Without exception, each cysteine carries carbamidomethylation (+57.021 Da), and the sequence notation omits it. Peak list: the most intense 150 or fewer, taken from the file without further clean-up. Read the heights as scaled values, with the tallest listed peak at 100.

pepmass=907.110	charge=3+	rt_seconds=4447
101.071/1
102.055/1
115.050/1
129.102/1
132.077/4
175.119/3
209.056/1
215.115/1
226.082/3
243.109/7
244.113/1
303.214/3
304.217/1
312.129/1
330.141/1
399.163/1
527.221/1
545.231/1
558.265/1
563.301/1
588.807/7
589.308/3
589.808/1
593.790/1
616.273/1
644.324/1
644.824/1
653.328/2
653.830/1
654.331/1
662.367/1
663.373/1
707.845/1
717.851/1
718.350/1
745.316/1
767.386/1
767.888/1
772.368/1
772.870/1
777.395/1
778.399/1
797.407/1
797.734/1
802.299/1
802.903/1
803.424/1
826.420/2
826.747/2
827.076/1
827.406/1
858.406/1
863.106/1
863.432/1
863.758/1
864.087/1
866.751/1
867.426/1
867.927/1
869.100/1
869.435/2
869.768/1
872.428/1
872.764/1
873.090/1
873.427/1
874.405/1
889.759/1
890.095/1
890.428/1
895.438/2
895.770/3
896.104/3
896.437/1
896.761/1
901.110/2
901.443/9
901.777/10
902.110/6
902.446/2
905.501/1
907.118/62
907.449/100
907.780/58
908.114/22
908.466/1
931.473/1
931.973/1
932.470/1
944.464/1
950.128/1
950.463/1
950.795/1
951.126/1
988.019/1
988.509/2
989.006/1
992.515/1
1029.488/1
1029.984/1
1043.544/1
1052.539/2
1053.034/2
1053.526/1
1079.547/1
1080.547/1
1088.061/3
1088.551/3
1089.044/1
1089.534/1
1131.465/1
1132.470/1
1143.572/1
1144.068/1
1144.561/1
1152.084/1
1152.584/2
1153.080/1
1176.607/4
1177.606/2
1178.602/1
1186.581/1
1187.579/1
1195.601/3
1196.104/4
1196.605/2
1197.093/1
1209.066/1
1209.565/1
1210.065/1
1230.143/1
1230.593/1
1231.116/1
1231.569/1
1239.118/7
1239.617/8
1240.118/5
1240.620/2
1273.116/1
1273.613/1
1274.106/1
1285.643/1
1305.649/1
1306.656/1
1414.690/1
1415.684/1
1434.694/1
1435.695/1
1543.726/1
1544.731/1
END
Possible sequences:
  NQSSQAELKEAVEEPSSKDVMEKR - 99%
Mods: none
Formula: C111H187N33O44S
Bonds covered: 22 of 23
Protein: Chromogranin-A (CHGA, P10645)
Taxon: Homo sapiens
Interpreted peaks: 101.071 = immonium Q, 102.055 = immonium E, 175.119 = y1, 215.115 = a2, 226.082 = b2-NH3, 243.109 = b2, 244.113 = b2+i, 303.214 = y2, 304.217 = y2+i, 312.129 = b3-H2O, 330.141 = b3, 399.163 = b4-H2O, 527.221 = b5-H2O, 545.231 = b5, 558.265 = b10^2, 563.301 = y4, 588.807 = y10^2, 589.308 = y10^2+i, 589.808 = y10^2+2i, 593.790 = b11^2, 616.273 = b6, 644.324 = y11-H2O^2, 644.824 = y11-H2O^2+i, 653.328 = y11^2, 653.830 = y11^2+i, 654.331 = y11^2+2i, 662.367 = y5, 663.373 = y5+i, 707.845 = b13^2, 717.851 = y12^2, 718.350 = y12^2+i, 745.316 = b7, 767.386 = y13^2, 767.888 = y13^2+i, 772.368 = b14^2, 772.870 = b14^2+i, 777.395 = y6, 778.399 = y6+i, 797.407 = y21^3, 797.734 = y21^3+i, 802.903 = y14^2, 858.406 = b8, 867.426 = y15^2, 867.927 = y15^2+i, 869.100 = y23^3, 869.435 = y23^3+i, 869.768 = y23^3+2i, 901.110 = parent-H2O^3, 901.443 = parent-NH3^3, 901.777 = parent-NH3^3+i, 902.110 = parent-NH3^3+2i, 902.446 = parent-NH3^3+3i, 905.501 = y7, 907.118 = parent^3, 907.449 = parent^3+i, 907.780 = parent^3+2i, 908.114 = parent^3+3i, 931.473 = y16^2, 931.973 = y16^2+i, 932.470 = y16^2+2i, 988.019 = y17^2, 992.515 = y8, 1029.488 = b19^2, 1029.984 = b19^2+i, 1052.539 = y18^2, 1053.034 = y18^2+i, 1079.547 = y9, 1080.547 = y9+i, 1088.061 = y19^2, 1143.572 = y20-NH3^2, 1144.068 = y20-NH3^2+i, 1144.561 = y20-NH3^2+2i, 1152.084 = y20^2, 1152.584 = y20^2+i, 1153.080 = y20^2+2i, 1176.607 = y10, 1177.606 = y10+i, 1178.602 = y10+2i, 1186.581 = b11, 1187.579 = b11+i, 1195.601 = y21^2, 1196.104 = y21^2+i, 1196.605 = y21^2+2i, 1209.066 = b22^2, 1209.565 = b22^2+i, 1210.065 = b22^2+2i, 1230.593 = y22-NH3^2, 1239.118 = y22^2, 1239.617 = y22^2+i, 1240.118 = y22^2+2i, 1240.620 = y22^2+3i, 1273.116 = b23^2, 1273.613 = b23^2+i, 1274.106 = b23^2+2i, 1285.643 = b12, 1305.649 = y11, 1306.656 = y11+i, 1414.690 = b13, 1415.684 = b13+i, 1434.694 = y12, 1435.695 = y12+i, 1543.726 = b14, 1544.731 = b14+i

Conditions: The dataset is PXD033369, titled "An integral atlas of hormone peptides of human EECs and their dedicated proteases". The specimen is from Homo sapiens. Digestion protocol: none (no protease). Instrument: Orbitrap Exploris 480.